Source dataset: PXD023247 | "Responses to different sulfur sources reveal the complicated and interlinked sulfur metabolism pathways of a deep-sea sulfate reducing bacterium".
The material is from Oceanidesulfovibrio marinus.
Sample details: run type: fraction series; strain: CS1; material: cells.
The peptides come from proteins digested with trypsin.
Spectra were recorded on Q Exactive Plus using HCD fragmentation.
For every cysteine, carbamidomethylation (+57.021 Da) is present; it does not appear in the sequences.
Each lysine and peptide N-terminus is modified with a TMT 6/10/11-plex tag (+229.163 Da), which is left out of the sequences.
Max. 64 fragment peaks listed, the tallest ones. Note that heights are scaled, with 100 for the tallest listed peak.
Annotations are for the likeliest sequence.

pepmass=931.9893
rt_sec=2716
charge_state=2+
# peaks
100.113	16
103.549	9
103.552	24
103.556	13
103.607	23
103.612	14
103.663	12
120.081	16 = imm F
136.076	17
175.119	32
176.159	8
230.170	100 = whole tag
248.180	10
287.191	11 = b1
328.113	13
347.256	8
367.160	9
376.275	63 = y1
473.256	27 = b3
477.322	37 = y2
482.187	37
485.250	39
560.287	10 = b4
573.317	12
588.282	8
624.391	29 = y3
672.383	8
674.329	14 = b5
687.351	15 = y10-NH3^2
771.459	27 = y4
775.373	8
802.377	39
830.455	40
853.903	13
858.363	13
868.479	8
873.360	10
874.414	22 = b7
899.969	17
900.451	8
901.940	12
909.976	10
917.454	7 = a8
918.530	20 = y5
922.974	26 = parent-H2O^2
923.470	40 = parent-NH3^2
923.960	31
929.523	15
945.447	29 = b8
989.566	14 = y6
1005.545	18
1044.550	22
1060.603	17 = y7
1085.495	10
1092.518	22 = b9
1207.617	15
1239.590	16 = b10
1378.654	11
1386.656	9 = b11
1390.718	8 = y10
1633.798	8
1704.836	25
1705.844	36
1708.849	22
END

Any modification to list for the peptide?
Modifications to report: none.

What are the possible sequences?
GGESNEAAFFFTK (0.99)

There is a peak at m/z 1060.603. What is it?
m/z 1060.603 corresponds to y7, i.e. the last 7 residues (AAFFFTK), charge 1+.

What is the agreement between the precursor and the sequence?
The computed m/z is 931.9881; the error is therefore +1.3 ppm.